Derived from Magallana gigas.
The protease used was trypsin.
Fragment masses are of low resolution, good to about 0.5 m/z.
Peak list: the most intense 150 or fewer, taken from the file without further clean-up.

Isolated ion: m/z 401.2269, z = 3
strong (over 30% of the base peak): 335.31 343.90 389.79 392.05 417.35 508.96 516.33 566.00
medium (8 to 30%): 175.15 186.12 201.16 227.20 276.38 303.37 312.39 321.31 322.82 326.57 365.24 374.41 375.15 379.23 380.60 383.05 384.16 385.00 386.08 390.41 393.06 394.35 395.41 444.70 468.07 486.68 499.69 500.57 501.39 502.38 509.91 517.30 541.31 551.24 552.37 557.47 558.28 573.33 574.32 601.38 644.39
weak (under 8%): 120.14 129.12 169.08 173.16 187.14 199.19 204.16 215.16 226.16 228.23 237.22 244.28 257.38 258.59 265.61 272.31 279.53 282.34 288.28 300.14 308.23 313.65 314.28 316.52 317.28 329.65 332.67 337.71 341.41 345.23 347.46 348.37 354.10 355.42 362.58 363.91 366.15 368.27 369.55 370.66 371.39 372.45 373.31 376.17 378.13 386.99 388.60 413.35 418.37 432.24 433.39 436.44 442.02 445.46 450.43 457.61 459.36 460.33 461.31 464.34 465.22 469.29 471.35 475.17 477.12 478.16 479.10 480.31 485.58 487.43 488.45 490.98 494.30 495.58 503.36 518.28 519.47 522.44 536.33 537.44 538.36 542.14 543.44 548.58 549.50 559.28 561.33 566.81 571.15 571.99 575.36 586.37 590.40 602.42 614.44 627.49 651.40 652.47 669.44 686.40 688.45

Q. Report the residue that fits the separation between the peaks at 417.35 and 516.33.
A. The difference is 98.98, which corresponds to valine (V), residue mass 99.07.

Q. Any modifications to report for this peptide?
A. The answer is no.

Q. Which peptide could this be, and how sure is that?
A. ANKPFQVNVGK
Probability: 99%

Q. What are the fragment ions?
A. 186.12 b2; 204.16 y2; 303.37 y3; 322.82 y6++; 343.90 b6++; 395.41 p-H2O+++; 417.35 y4; 418.37 y4 isotope; 444.70 y8++; 508.96 y9++; 516.33 y5; 517.30 y5 isotope; 566.00 y10++; 644.39 y6; 686.40 b6